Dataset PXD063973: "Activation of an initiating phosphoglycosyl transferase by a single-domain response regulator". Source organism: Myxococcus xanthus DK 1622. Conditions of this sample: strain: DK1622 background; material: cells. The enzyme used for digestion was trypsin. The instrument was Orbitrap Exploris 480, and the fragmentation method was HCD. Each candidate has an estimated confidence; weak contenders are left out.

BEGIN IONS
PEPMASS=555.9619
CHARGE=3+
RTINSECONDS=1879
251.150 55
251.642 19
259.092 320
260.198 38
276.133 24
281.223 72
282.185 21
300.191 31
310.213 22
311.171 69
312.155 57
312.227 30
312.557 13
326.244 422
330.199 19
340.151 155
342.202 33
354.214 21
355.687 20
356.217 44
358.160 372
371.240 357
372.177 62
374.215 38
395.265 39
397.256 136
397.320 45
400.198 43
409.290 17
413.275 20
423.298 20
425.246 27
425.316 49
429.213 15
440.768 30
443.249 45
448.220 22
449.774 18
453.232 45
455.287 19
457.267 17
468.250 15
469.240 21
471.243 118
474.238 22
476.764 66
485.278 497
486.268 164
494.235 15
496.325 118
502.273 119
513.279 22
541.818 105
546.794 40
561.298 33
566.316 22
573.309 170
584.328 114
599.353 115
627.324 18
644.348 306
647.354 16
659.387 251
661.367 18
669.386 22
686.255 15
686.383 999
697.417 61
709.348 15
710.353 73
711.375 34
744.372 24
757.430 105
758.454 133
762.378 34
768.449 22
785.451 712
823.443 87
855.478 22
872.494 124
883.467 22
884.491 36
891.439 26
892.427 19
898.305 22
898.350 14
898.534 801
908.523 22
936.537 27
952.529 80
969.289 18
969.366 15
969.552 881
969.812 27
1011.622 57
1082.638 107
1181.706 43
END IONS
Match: ATFQLNSFLAAQQAR, 0.90
PTMs: none
Calculated mass: 1664.8635 Da
Explained intensity: 9%
Bond coverage: 8 of 14
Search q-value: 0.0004
From protein: Geranylgeranyl diphosphate synthase (crtE, Q1D3G3)
Protein positions: 2-16
Neutral mass: 1664.864 Da
Peaks accounted for:
251.642	y4(2+)
374.215	y3
448.220	b4
502.273	y4
561.298	b5
573.309	y5
627.324	y6-17
644.348	y6
744.372	b7-18
757.430	y7
762.378	b7
891.439	b8-18
892.427	b8-17
Probable second peptide in the scan: LIEEVLPNVYVHLK (3+), giving y2 260.198, b3 356.217, y3 397.256, y4 496.325, b5 584.328, y5 659.387, b6 697.417, y6 758.454, y7 872.494, y8 969.552, y9 1082.638, y10 1181.706